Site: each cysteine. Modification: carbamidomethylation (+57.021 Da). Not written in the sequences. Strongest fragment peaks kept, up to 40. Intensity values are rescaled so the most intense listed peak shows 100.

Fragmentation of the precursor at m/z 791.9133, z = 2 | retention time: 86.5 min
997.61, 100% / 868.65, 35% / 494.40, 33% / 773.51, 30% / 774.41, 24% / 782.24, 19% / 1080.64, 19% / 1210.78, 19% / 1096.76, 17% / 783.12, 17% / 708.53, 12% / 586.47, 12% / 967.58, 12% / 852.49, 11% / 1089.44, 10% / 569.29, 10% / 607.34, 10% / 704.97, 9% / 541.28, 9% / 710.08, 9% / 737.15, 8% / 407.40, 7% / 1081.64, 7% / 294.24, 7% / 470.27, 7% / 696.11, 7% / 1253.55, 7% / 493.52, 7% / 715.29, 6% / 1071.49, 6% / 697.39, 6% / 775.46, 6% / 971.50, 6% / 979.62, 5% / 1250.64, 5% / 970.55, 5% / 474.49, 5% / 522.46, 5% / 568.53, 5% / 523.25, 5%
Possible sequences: {"VGSENVECTISILR(+6.02)": 0.99}
Modifications: a heavy SILAC label on R14
Intensity explained: 59%
Bonds covered: 9 of 13
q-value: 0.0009
From protein: Transcription regulatory protein SNF12 (SNF12, P53628)
Residues: 286-299
Organism: Saccharomyces cerevisiae
Observed mass: 1581.812 Da
Order taken from the database: V1-E4, L13-R14
Peak assignments: y2 +LR(+6.02) at 294.24, y3 +I at 407.40, y4 +S at 494.40, y5 +I at 607.34, y6 +T at 708.53, y7 +C at 868.65, y8 +E at 997.61, y9 +V at 1096.76, y10 +N at 1210.78, b6 at 586.47, b7 +E at 715.29, b10 +CTI at 1089.44, y8-H2O at 979.62, y12-H2O²⁺ at 704.97, b5-NH3 at 470.27, b6-H2O at 568.53, b6-NH3 at 569.29, b7-H2O at 697.39, b10-H2O at 1071.49

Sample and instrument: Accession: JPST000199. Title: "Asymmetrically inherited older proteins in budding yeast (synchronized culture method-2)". Species of origin: Saccharomyces cerevisiae. Recorded for this sample: run type: fraction series; material: daughter cells; time: one synchronized cell cycle from virgin G1 cells; fraction: 4. Digestion of the proteins employed trypsin. Mass spectrometer used: LTQ Orbitrap. Fragment tolerance: 0.5 m/z.